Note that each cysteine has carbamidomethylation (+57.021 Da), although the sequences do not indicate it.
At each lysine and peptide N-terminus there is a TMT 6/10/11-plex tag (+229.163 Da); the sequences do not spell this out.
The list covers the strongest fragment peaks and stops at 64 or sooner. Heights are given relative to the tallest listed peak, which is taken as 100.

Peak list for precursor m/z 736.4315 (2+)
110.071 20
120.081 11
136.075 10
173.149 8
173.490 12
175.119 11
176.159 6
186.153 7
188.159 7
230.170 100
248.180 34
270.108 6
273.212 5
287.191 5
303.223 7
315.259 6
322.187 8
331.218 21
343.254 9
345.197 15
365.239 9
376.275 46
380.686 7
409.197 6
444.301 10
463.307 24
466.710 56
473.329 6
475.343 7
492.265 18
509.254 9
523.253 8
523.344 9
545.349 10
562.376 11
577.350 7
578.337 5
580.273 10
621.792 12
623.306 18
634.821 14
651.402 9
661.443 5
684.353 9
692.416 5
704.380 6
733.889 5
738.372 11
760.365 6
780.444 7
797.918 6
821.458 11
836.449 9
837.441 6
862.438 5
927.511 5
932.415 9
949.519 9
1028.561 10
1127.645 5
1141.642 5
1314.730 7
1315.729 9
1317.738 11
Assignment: TITFEQFK, probability 0.99
Modifications: only the fixed ones; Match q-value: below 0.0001; From protein: Tubulin polymerization promoting protein (TPPP, A0A8D1MZ68); Position in protein: 358-365; Taxon: Sus scrofa; Neutral mass: 1470.848 Da
Peak annotations:
  120.08 imm(F)
  230.17 cleaved tag
  303.22 a1
  331.22 b1
  376.28 y1
  444.30 b2
  523.34 y2
  545.35 b3
  651.40 y3
  692.42 b4
  780.44 y4
  821.46 b5
  927.51 y5
  949.52 b6
  1028.56 y6
  1141.64 y7

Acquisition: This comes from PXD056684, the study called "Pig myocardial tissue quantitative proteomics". The sample originates from Sus scrofa domesticus. Sample details: strain: Large White; material: myocardial tissue. Digestion of the proteins employed trypsin. Fragmentation by HCD; spectra measured on Orbitrap Fusion.